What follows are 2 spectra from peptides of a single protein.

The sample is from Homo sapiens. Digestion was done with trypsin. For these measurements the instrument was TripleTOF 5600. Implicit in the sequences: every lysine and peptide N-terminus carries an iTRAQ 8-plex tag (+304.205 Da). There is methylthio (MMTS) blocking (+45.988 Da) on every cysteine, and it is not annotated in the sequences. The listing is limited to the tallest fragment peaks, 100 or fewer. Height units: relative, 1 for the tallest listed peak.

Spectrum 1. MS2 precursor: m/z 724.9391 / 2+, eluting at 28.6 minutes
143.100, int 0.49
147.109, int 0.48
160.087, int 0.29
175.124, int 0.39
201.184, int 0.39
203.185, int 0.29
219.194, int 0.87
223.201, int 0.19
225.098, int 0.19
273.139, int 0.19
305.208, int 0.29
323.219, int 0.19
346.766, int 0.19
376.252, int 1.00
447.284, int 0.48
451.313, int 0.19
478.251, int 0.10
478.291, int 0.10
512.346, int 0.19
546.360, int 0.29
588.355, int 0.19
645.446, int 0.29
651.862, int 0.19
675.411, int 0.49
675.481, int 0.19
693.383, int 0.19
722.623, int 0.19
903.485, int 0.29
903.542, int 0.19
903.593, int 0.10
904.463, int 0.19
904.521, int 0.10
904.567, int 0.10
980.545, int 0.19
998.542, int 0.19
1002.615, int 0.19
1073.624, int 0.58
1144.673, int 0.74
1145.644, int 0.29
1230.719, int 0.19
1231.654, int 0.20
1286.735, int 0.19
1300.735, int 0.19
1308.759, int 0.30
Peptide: AAVVESHK [fairly confident]
Assigned peaks: [(376.252, "b1"), (447.284, "b2"), (451.313, "y1"), (546.360, "b3"), (675.411, "y3"), (980.545, "b7-H2O"), (998.542, "b7"), (1073.624, "y7")]

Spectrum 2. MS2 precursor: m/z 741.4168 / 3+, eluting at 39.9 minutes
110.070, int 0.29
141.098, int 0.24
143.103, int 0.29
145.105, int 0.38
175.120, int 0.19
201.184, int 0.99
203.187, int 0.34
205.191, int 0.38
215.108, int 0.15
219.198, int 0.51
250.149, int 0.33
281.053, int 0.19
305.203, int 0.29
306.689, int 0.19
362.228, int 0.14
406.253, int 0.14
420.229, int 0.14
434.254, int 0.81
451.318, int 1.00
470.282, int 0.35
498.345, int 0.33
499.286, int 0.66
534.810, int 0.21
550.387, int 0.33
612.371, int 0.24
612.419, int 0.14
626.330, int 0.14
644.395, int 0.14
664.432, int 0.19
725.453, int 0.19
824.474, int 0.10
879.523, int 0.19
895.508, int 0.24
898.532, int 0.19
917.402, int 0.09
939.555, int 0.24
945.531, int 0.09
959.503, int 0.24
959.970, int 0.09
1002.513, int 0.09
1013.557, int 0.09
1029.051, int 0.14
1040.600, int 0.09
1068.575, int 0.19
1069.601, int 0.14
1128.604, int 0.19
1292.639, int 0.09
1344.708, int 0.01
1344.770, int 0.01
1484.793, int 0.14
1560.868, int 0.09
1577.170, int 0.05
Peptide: GHIIVDEFQNTNVK [confident]
Assigned peaks: [(110.070, "immonium H"), (250.149, "b2^2"), (306.689, "b3^2"), (362.228, "b1"), (451.318, "y1"), (470.282, "b6^2"), (499.286, "b2"), (534.810, "b7^2"), (550.387, "y2"), (612.371, "b3"), (664.432, "y3"), (725.453, "b4"), (879.523, "y5"), (939.555, "b6")]

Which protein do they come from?
Glutathione reductase, mitochondrial (GSR, P00390).

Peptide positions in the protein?
AAVVESHK (90-97), GHIIVDEFQNTNVK (355-368).

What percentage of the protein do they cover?
Of 522 residues, they cover 22 (4%).